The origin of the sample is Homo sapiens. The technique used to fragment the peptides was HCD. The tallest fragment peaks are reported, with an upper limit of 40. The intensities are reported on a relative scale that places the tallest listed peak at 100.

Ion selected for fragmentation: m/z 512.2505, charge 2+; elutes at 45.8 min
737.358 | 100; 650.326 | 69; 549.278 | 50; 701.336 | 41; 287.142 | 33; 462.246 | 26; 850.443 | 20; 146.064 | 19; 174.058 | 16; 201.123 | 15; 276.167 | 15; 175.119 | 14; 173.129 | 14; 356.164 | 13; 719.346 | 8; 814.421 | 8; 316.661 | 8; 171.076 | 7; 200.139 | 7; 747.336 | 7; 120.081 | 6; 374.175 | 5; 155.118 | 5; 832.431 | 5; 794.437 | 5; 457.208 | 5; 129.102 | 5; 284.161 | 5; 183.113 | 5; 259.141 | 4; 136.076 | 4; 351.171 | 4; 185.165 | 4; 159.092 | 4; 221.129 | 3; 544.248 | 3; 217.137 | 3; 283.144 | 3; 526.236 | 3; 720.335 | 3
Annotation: 146.06 a1 | 159.09 imm W | 173.13 internal LS-CO | 174.06 b1 | 175.12 y1 | 183.11 internal LS-H2O | 201.12 internal LS | 259.14 y2-NH3 | 276.17 y2 | 287.14 b2 | 316.66 y5-H2O^2 | 356.16 b3-H2O | 374.18 b3 | 457.21 b4-H2O | 462.25 y3 | 544.25 b5-H2O | 549.28 y4 | 650.33 y5 | 719.35 y6-H2O | 720.34 y6-NH3 | 737.36 y6 | 832.43 y7-H2O | 850.44 y7
Call: (ac)-MLSTSWTR
Confidence: high, 99%
Mods: acetylation on the N-terminus
Calculated monoisotopic mass: 1022.4855 Da
Error: +0.9 ppm
Stretches of unproven order: none